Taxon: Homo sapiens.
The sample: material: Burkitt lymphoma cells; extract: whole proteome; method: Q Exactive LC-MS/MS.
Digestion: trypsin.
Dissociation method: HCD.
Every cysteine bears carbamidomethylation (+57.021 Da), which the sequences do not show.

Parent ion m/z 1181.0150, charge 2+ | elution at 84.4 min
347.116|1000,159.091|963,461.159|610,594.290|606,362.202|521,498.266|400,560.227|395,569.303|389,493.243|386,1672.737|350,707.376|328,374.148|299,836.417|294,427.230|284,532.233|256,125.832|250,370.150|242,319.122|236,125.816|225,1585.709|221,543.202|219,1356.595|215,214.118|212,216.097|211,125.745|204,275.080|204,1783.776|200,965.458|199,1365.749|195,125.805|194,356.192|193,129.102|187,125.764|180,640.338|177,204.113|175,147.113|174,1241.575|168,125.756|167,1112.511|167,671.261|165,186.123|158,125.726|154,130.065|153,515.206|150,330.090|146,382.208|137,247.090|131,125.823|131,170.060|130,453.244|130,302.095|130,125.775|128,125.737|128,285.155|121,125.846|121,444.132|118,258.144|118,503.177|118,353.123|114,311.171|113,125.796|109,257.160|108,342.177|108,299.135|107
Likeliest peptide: WCNVQSTQDEFEELTMSQK via the M+1 peak (very likely, 90%)
PTMs: only the fixed ones
Calculated mass: 2359.0097 Da
Share of listed intensity explained: 61%
Species: Homo sapiens
Peak identities: 347.116: b(2) | 159.091: immonium W | 461.159: b(3) | 594.290: y(5) | 362.202: y(3) | 560.227: b(4) | 493.243: y(4) | 1672.737: y(14) | 707.376: y(6) | 374.148: int CNV | 836.417: y(7) | 532.233: a(4) | 319.122: a(2) | 1585.709: y(13) | 543.202: b(4)-17 | 1356.595: y(11) | 214.118: int NV | 216.097: int QS | 275.080: int CN | 1783.776: y(15)-17 | 965.458: y(8) | 129.102: y(1)-18 | 147.113: y(1) | 1241.575: y(10) | 671.261: b(5)-17 | 186.123: int NV-28 | 444.132: b(3)-17 | 258.144: y(2)-17 | 257.160: y(2)-18 | 342.177: int NVQ